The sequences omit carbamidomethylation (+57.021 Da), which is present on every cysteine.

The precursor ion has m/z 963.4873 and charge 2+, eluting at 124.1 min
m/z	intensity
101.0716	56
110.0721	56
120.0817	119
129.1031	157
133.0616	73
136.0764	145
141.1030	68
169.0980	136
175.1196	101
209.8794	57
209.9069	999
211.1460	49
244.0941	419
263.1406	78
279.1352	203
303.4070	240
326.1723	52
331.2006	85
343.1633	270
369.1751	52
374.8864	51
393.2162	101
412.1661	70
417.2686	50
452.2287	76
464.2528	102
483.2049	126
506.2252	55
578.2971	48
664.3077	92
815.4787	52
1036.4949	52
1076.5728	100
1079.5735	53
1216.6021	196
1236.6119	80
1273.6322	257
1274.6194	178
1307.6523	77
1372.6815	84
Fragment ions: 101.07 -> imm Q | 136.08 -> imm Y | 244.09 -> b2 | 279.14 -> y2 | 343.16 -> b3 | 464.25 -> y4 | 506.23 -> b4 | 578.30 -> y5 | 1036.49 -> y9 | 1216.60 -> b11-NH3 | 1236.61 -> y11 | 1307.65 -> y12
Putative peptide: DQVYLASLETLDNGKPY, 0.99
Calculated monoisotopic mass: 1924.9418 Da; Precursor error: +9.5 ppm; Explained intensity: 32%; Bonds covered: 9 of 16; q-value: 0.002; Measured neutral mass: 1924.960 Da; Peptide ends: one end was not made by the enzyme

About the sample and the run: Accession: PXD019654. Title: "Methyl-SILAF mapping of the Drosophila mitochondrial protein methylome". The sample was prepared from Drosophila melanogaster. Proteins were digested with trypsin. Dissociation method: HCD.